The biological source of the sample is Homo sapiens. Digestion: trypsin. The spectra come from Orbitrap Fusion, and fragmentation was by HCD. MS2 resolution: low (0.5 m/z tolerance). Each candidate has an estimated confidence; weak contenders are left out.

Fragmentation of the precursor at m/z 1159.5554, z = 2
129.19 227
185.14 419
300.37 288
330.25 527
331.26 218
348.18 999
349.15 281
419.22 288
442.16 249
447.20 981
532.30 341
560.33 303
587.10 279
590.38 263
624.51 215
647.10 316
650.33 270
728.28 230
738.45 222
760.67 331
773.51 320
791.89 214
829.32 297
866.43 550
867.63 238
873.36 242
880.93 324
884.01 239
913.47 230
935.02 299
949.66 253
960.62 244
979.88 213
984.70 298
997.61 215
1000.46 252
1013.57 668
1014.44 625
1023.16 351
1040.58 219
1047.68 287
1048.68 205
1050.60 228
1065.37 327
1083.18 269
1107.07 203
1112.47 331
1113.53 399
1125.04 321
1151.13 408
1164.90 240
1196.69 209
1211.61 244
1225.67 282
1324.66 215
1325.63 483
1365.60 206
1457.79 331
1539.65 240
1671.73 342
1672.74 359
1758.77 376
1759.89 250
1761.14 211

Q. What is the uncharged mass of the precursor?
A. Mass (neutral) 2317.096 Da, computed as (m/z − 1.00728) × 2.

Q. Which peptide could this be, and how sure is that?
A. PSYVLSGSAMNVVFSEDEMKK
Probability correct: 99%

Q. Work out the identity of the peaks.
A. b_2 at 185.14, b_3 at 348.18, a_4 at 419.22, b_4 at 447.20, a_5 at 532.30, b_5 at 560.33, y_5 at 650.33, y_7 at 866.43, y_7+i at 867.63, y_8 at 1013.57, y_9 at 1112.47, y_10 at 1211.61, y_11 at 1325.63, b_15 at 1539.65, y_15 at 1671.73, y_15+i at 1672.74, y_16 at 1758.77, y_16+i at 1759.89

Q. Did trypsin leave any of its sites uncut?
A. The sequence shows 1: after K20.

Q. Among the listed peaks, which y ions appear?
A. y5, y7, y8, y9, y10, y11, y15 and y16.